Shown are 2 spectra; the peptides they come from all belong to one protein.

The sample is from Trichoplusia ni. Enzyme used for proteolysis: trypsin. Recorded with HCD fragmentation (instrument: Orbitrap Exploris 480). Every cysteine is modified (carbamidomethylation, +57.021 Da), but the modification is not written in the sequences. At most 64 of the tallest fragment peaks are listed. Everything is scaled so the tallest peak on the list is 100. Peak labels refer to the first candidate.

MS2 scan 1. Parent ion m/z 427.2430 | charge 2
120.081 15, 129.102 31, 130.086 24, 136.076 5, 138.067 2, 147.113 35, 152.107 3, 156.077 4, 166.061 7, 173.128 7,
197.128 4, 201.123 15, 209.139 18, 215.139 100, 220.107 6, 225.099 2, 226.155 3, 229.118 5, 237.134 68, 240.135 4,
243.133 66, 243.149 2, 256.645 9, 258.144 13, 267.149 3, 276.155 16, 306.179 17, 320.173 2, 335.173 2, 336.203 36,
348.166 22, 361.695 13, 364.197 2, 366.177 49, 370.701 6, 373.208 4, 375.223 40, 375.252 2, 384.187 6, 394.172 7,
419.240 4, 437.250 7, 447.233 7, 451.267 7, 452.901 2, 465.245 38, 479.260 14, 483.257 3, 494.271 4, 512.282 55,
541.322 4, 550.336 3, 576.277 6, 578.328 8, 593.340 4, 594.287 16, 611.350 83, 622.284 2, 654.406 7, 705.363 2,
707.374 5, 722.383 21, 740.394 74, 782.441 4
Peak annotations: 147.113 is y1, 276.155 is y2, 375.223 is y3, 512.282 is y4, 256.645 is y4^2, 611.350 is y5, 306.179 is y5^2, 740.394 is y6, 370.701 is y6^2, 243.133 is b2, 479.260 is b4, 240.135 is b4^2, 578.328 is b5, 707.374 is b6, 129.102 is y1-H2O, 130.086 is y1-NH3, 258.144 is y2-H2O, 494.271 is y4-H2O, 593.340 is y5-H2O, 722.383 is y6-H2O, 361.695 is y6-H2O^2, 215.139 is a2, 451.267 is a4, 550.336 is a5, 201.123 is EV-CO internal, 209.139 is VH-CO internal, 229.118 is EV internal, 237.134 is VH internal, 336.203 is VHV internal, 348.166 is EVH-H2O internal, 366.177 is EVH internal, 465.245 is EVHV internal
Sequences that fit:
1. LEVHVEK (probable, 90%)
2. IEVHVEK (unlikely, 5%)

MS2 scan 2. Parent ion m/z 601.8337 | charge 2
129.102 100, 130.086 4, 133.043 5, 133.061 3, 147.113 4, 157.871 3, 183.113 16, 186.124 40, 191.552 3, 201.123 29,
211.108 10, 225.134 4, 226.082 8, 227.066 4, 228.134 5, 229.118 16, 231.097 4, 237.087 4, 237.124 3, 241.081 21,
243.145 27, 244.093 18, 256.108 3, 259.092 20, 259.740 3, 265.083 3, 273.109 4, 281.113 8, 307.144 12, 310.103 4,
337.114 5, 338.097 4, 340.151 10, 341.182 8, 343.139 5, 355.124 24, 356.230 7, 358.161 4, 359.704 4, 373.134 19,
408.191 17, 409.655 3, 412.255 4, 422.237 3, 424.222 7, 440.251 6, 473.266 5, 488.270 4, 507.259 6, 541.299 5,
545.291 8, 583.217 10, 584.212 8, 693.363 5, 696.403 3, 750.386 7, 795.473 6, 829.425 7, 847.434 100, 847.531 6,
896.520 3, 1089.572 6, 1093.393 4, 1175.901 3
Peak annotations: 147.113 is y1, 307.144 is y2, 408.191 is y3, 507.259 is y4, 693.363 is y6, 750.386 is y7, 847.434 is y8, 424.222 is y8^2, 488.270 is y9^2, 1089.572 is y11, 545.291 is y11^2, 228.134 is b3, 356.230 is b4, 696.403 is b8, 795.473 is b9, 896.520 is b10, 129.102 is y1-H2O, 130.086 is y1-NH3, 829.425 is y8-H2O, 440.251 is b10-NH3^2, 243.145 is GGK internal, 341.182 is PGSV internal, 541.299 is PGSVVT internal, 133.043 is imm(C(cam))
Sequences that fit:
1. IGGKPGSVVTCK (confident, 99%)

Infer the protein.
DnaJ homolog subfamily A member 2-like (LOC113501015, A0A7E5WAV9).

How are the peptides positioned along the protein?
IGGKPGSVVTCK (143-154), LEVHVEK (211-217).

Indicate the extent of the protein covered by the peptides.
Covered residues: 19/403 (5%).